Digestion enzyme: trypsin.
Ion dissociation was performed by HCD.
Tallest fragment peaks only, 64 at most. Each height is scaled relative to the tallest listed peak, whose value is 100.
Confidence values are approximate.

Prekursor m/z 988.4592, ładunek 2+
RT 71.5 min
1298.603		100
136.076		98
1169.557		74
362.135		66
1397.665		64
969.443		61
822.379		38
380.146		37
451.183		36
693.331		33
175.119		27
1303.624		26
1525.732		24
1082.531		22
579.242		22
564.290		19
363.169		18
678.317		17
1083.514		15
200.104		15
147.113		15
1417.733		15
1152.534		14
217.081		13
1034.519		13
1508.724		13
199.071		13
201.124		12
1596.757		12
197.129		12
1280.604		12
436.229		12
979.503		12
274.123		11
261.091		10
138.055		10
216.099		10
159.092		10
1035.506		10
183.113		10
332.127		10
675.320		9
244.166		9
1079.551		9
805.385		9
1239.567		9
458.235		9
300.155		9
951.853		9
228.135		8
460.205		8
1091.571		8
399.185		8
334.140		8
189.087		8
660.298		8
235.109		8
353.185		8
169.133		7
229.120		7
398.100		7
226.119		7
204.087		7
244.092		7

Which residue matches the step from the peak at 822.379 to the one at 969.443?
Here the gap is 147.064, a match for phenylalanine (F) with its residue mass of 147.068.

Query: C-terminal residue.
Arginine, symbol R.

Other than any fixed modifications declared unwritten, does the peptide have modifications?
No modifications to list.

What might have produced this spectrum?
DTYAQVESLFEEQNFR - confident, 99%

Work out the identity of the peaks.
m/z 1298.603: y10
m/z 136.076: Y immonium
m/z 1169.557: y9
m/z 362.135: b3-H2O
m/z 1397.665: y11
m/z 969.443: y7
m/z 822.379: y6
m/z 380.146: b3
m/z 451.183: b4
m/z 693.331: y5
m/z 175.119: y1
m/z 1525.732: y12
m/z 1082.531: y8
m/z 579.242: b5
m/z 564.290: y4
m/z 363.169: int(YAQ)
m/z 678.317: b6
m/z 200.104: int(AQ)
m/z 1152.534: y9-NH3
m/z 217.081: b2
m/z 1508.724: y12-NH3
m/z 199.071: b2-H2O
m/z 201.124: int(SL)
m/z 1596.757: y13
m/z 1280.604: y10-H2O
m/z 436.229: y3
m/z 183.113: int(SL-H2O)
m/z 675.320: y5-H2O
m/z 228.135: int(QV)
m/z 189.087: a2
m/z 660.298: b6-H2O
m/z 235.109: int(YA)
m/z 229.120: int(VE)

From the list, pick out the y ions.
y1, y3, y4, y5, y6, y7, y8, y9, y10, y11, y12 and y13.

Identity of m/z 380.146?
The identity of the m/z 380.146 peak is b3: the first 3 residues (DTY), charge 1+.

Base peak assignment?
m/z 1298.603, ion y10, the last 10 residues (ESLFEEQNFR), charge 1+.

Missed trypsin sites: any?
It has none.